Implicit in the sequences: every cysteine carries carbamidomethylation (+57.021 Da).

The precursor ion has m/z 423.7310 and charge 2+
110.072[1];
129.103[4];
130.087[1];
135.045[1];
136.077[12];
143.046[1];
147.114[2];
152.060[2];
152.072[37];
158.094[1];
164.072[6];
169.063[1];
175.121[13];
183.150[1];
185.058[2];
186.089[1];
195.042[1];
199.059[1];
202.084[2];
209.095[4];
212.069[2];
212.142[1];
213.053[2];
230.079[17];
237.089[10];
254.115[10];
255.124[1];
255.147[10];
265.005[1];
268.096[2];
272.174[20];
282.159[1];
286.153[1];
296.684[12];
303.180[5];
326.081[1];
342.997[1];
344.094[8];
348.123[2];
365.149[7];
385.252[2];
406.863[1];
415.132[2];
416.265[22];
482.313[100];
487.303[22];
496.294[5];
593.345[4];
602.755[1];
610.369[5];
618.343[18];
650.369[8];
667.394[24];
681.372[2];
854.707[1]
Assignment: [Acetyl]-HGQPIPR
Probability: 90%
Next best: none in contention
PTMs: acetylation on the N-terminus; Theoretical neutral mass: 845.4508 Da; Mass error: -3.9 ppm; Share of listed intensity explained: 44%; Protein match: Phenylalanine-4-hydroxylase (PAH, P00439); Location: 170-176; Protein's organism: Homo sapiens; Observed mass: 845.447 Da; Order not fixed by the main ion series: P4-I5
What each peak is:
ion	m/z
y4	482.313
y6	667.394
y2	272.174
y1	175.121
y2-NH3	255.147
y6-NH3	650.369
y5	610.369
y5-NH3	593.345
int GQ	186.089
Imm-H	110.072
y1-NH3	158.094

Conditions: This sample is of Homo sapiens origin. Digest: trypsin. The fragments were produced by HCD.